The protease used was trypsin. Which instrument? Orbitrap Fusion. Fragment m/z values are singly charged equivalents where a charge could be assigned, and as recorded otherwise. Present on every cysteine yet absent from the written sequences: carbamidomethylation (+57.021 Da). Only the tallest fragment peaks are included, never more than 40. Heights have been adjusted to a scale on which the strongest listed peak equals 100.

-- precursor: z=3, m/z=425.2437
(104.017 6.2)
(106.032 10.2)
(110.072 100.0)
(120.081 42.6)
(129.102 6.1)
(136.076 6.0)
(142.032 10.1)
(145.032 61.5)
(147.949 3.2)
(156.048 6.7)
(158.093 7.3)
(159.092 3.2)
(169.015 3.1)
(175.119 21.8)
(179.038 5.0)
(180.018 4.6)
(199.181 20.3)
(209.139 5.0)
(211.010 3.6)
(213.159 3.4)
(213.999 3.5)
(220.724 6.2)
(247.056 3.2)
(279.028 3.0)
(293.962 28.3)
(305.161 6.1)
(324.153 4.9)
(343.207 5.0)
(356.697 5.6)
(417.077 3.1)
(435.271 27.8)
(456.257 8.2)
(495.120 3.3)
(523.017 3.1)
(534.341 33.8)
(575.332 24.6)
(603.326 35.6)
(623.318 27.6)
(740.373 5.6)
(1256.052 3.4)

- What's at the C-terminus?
  It is arginine (R).

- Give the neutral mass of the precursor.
  It comes to 1272.709 Da, via (m/z − 1.00728) × 3.

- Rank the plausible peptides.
  RLEGFHVIFR
Probability correct: 99%
Also possible: n/a

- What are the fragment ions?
  - 110.07: H immonium
- 120.08: F immonium
- 158.09: y1-NH3
- 175.12: y1
- 213.16: int(VI)
- 305.16: y2-NH3
- 435.27: y3
- 456.26: b4
- 534.34: y4
- 575.33: a5
- 603.33: b5

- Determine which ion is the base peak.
  The peak at m/z 110.072 is assigned to H immonium, which represents the immonium ion of histidine.

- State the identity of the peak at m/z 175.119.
  The signal at m/z 175.119 corresponds to y1, namely the last residue (R), charge 1+.

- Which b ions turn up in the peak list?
  b4 and b5.